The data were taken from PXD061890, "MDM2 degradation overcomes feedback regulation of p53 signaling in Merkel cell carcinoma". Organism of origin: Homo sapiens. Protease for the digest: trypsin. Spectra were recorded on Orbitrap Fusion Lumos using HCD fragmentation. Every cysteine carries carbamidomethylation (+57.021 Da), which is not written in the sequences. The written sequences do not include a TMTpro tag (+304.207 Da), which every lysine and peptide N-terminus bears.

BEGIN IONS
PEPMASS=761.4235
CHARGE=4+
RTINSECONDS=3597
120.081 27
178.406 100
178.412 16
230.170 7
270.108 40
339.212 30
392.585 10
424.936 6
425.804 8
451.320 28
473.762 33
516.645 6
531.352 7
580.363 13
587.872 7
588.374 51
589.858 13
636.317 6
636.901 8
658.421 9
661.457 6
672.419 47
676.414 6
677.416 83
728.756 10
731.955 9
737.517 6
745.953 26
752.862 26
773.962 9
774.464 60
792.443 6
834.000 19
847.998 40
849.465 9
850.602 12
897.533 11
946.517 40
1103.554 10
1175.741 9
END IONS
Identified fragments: Imm-F (120.081), internal-PGD (270.108), y3^2+ (339.212), b2^2+ (425.804), y1 (451.320), y6^2+ (473.762), b4^2+ (531.352), y2 (580.363), b5^2+ (588.374), b6^2+ (636.901), b7^2+ (672.419), y3 (677.416), b1 (737.517), b8^2+ (745.953), b9^2+ (774.464), y4 (792.443), b10^2+ (847.998), y5 (849.465), b2 (850.602), b11^2+ (897.533), y6 (946.517), b5 (1175.741)
Hits:
  KLPNNPAFGFVSSEPGDPEK (prob. 0.99)
Modified residues: only the fixed ones
Molecular formula: C120[13C]21H219N27[15N]6O40
Calculated mass: 3041.6644 Da
Precursor mass error: +0.2 ppm
Cleavages seen: 16 of 19
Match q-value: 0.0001
Residues the ladder does not order: P3-N4, S12-E14